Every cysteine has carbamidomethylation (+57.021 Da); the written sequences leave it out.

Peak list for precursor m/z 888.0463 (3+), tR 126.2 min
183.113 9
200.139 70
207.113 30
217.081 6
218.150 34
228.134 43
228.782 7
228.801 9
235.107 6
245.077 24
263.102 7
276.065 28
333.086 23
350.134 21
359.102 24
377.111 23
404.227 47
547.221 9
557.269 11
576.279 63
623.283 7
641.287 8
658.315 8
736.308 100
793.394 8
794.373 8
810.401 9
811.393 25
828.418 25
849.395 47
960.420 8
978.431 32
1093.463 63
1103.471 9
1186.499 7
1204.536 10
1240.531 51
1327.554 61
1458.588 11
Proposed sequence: NLSNQTGICDTMSFDEICGDWAK, probability 0.99
Molecular formula: C110H168N30O41S3
Calculated mass: 2661.1145 Da
Precursor error: +1.0 ppm
Share of listed intensity explained: 94%
Cleavages seen: 15 of 22
Protein match: Acetyl-CoA carboxylase (pod-2, H2L0M0)
Residues: 1811-1833
Species: Caenorhabditis elegans
Precursor neutral mass: 2661.117 Da
Ions assigned: 200.139: a2+; 207.113: SF-CO internal; 217.081: DT internal; 218.150: y2+; 228.134: b2+; 235.107: SF internal; 245.077: DE internal; 263.102: FD internal; 276.065: CD internal; 333.086: CGD internal; 350.134: SFD internal; 359.102: CDT-H2O internal; 377.111: CDT internal; 404.227: y3+; 557.269: b5+; 576.279: y5+; 641.287: b6-NH3+; 658.315: b6+; 736.308: y6+; 810.401: b8-H2O+; 811.393: b8-NH3+; 828.418: b8+; 849.395: y7+; 960.420: y8-H2O+; 978.431: y8+; 1093.463: y9+; 1103.471: b10+; 1186.499: b11-H2O+; 1204.536: b11+; 1240.531: y10+; 1327.554: y11+; 1458.588: y12+

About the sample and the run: Derived from Caenorhabditis elegans. Sample details: material: whole animals, neuronal proteins labelled by TurboID; genotype: pkc-1(nj3) loss of function; pan-neuronal TurboID; time: young adult; extract: streptavidin-enriched proteins, total peptides. Peptides were generated by digestion with trypsin. How were the spectra acquired? On Q Exactive HF, using HCD.